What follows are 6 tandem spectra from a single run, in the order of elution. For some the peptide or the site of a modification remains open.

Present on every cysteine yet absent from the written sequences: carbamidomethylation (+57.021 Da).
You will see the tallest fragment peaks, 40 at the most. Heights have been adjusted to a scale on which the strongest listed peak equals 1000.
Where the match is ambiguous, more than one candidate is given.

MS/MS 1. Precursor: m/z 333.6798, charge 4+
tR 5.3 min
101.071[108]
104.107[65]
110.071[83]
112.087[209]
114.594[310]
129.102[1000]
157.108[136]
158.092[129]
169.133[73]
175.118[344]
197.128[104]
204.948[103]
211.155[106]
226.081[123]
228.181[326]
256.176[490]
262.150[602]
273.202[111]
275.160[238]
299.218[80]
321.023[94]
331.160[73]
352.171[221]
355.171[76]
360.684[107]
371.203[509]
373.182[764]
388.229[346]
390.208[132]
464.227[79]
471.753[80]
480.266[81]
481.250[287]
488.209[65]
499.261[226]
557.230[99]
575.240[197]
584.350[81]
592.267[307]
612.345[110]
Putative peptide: RVDQLKSDQSR
Confidence in the match: 0.99
Labelled peaks: 175.118 y1, 262.150 y2, 390.208 y3, 592.267 y5, 360.684 y6^2, 481.250 y8^2, 256.176 b2, 371.203 b3, 499.261 b4, 612.345 b5, 471.753 b8^2, 157.108 y1-H2O, 158.092 y1-NH3, 373.182 y3-NH3, 488.209 y4-NH3, 575.240 y5-NH3, 352.171 y6-NH3^2, 228.181 a2, 584.350 a5, 331.160 int KSD, 101.071 imm. Q, 112.087 imm. R-NH3

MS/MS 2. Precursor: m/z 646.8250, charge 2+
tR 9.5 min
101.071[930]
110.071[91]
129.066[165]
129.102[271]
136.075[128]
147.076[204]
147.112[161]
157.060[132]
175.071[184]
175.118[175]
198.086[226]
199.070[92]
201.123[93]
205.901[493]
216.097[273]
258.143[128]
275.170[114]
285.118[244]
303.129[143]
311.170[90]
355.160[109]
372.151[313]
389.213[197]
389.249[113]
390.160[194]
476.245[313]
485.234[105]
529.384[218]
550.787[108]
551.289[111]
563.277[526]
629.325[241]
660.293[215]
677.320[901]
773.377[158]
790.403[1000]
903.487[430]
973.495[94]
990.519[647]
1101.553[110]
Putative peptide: SSQSLLNSSNQK
Confidence in the match: 0.99
Labelled peaks: 147.112 y1, 275.170 y2, 389.213 y3, 476.245 y4, 563.277 y5, 677.320 y6, 790.403 y7, 903.487 y8, 990.519 y9, 175.071 b2, 303.129 b3, 390.160 b4, 129.102 y1-H2O, 258.143 y2-NH3, 660.293 y6-NH3, 773.377 y7-NH3, 973.495 y9-NH3, 1101.553 y10-NH3, 550.787 y10-H2O^2, 157.060 b2-H2O, 285.118 b3-H2O, 372.151 b4-H2O, 485.234 b5-H2O, 147.076 a2, 198.086 int SQ-H2O, 201.123 int SL, 216.097 int SQ, 101.071 imm. Q, 551.289 y10-H2O^2+i

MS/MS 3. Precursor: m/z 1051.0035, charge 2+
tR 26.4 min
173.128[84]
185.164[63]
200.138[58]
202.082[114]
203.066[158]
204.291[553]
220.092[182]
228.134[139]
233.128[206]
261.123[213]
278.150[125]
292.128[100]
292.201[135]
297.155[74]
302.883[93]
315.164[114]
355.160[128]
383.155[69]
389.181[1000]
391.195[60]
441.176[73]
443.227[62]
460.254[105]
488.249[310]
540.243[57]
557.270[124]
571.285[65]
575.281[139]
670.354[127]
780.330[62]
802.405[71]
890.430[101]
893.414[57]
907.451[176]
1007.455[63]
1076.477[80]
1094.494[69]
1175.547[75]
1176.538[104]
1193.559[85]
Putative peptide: no confident match

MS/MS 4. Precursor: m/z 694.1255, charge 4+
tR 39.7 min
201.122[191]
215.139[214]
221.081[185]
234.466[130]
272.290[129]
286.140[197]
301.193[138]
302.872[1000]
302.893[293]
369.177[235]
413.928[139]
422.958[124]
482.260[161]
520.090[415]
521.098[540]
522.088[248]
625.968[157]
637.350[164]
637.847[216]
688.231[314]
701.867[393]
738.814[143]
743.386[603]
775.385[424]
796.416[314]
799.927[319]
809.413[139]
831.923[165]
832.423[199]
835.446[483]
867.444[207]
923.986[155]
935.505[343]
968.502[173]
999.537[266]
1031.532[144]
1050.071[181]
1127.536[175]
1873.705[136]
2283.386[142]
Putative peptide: IDGITIVQSLAIM[+15.9949]EYLEETRPIPR
Confidence in the match: 0.90
Labelled peaks: 637.350 y10^2, 701.867 y11^2, 775.385 y12^2, 831.923 y13^2, 867.444 y14^2, 923.986 y15^2, 1031.532 y17^2, 286.140 b3, 743.386 y12-CH4SO^2, 799.927 y13-CH4SO^2, 835.446 y14-CH4SO^2, 999.537 y17-CH4SO^2, 482.260 b5-H2O, 201.122 a2, 637.847 y10^2+i, 832.423 y13^2+i

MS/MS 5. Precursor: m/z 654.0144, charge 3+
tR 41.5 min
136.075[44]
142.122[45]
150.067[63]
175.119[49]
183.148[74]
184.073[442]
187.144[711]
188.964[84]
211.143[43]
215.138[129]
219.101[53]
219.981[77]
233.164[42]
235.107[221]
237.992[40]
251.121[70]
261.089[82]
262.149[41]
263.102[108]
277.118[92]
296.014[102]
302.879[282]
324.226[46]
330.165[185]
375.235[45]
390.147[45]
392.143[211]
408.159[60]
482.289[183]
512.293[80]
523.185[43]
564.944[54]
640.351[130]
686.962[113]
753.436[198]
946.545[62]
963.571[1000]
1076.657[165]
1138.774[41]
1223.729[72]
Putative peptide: TLDFEMFLPILQHISR
Confidence in the match: 0.99
Labelled peaks: 175.119 y1, 262.149 y2, 375.235 y3, 512.293 y4, 640.351 y5, 753.436 y6, 963.571 y8, 482.289 y8^2, 1076.657 y9, 1223.729 y10, 215.138 b2, 330.165 b3, 946.545 y8-NH3, 187.144 a2, 183.148 int LP-CO, 211.143 int LP, 235.107 int DF-CO, 261.089 int EM, 263.102 int DF, 277.118 int FE, 324.226 int LPI, 390.147 int FEM-H2O, 392.143 int DFE, 408.159 int FEM, 523.185 int DFEM

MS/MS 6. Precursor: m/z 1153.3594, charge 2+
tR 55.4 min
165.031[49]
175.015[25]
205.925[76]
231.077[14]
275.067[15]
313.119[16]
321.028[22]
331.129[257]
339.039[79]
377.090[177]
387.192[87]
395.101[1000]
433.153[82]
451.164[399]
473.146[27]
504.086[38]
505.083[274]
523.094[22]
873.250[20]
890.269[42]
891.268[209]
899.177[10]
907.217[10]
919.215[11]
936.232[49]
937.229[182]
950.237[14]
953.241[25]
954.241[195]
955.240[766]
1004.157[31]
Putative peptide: unassigned

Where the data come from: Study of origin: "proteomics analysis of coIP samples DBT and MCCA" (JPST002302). This sample is of Mus musculus origin. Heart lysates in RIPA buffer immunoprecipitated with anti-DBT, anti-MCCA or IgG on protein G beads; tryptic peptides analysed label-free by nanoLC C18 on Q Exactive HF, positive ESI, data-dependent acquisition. Digestion of the proteins employed trypsin. Fragmentation | HCD.